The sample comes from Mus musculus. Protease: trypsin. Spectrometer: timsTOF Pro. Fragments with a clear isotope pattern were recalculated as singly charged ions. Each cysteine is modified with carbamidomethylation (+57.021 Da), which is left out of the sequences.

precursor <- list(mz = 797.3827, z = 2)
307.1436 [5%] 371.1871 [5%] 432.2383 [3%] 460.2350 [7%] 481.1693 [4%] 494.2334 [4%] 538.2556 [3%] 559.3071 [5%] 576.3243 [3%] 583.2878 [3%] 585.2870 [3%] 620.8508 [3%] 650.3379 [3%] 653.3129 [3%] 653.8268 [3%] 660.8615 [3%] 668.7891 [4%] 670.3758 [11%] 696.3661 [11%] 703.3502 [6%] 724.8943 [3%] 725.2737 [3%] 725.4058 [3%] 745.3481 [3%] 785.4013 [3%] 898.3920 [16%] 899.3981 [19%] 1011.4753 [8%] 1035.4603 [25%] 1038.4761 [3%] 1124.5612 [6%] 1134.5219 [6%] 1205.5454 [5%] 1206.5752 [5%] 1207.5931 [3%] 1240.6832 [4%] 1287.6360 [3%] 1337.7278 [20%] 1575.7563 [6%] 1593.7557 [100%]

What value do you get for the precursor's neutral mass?
1592.751 Da, from (m/z − 1.00728) × 2.

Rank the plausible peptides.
{"STTVAVHGEEIYCK": "99%"}

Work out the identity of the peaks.
y2+ 307.1436
y4+ 583.2878
y7+ 898.3920
y8+ 1035.4603
y9+ 1134.5219
y10+ 1205.5454
y12++ 703.3502
b5+ 460.2350
b6+ 559.3071
b7+ 696.3661
b10+ 1011.4753
b11+ 1124.5612
b12+ 1287.6360
y13-NH3++ 745.3481
b4-H2O+ 371.1871
p+ 1593.7557

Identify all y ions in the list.
y2, y4, y7, y8, y9, y10 and y12.

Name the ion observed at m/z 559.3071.
The ion observed at m/z 559.3071 is b6+. It represents the first 6 residues (STTVAV), charge 1+.

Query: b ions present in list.
b5, b6, b7, b10, b11 and b12.